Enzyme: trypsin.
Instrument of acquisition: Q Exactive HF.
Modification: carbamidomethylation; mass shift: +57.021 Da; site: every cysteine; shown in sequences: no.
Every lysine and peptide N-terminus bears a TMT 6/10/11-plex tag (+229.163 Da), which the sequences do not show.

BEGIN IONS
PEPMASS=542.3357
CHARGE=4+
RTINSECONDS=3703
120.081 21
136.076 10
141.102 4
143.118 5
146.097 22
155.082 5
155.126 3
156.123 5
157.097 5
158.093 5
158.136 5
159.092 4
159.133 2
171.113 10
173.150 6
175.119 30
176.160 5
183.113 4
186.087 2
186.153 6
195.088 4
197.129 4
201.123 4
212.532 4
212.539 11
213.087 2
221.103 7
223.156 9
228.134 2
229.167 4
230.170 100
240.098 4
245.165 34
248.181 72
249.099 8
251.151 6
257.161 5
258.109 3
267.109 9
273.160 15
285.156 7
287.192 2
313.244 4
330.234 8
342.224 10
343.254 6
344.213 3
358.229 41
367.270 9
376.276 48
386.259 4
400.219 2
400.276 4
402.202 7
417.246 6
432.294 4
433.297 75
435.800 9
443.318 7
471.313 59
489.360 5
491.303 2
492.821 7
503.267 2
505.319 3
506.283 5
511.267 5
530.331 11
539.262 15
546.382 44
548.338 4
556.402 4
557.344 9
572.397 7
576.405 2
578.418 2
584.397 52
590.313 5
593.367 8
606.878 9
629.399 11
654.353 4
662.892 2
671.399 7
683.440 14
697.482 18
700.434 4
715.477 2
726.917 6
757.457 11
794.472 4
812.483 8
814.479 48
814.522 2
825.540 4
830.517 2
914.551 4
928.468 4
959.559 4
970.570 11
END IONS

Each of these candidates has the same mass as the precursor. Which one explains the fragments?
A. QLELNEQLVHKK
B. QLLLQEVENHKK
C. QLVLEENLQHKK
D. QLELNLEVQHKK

Option B: QLLLQEVENHKK.

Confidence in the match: confident, 99%
Peaks accounted for:
* 230.170 = whole tag
* 471.313 = b2
* 584.397 = b3
* 376.276 = y1
* 358.229 = b1
* 697.482 = b4
* 435.800 = y3(2+)
* 367.270 = y2(2+)
* 557.344 = y5(2+)
* 606.878 = y6(2+)
* 330.234 = a1
* 671.399 = y7(2+)
* 443.318 = a2
* 492.821 = y4(2+)
* 726.917 = y8-NH3(2+)
* 556.402 = a3
* 548.338 = y5-H2O(2+)
* 825.540 = b5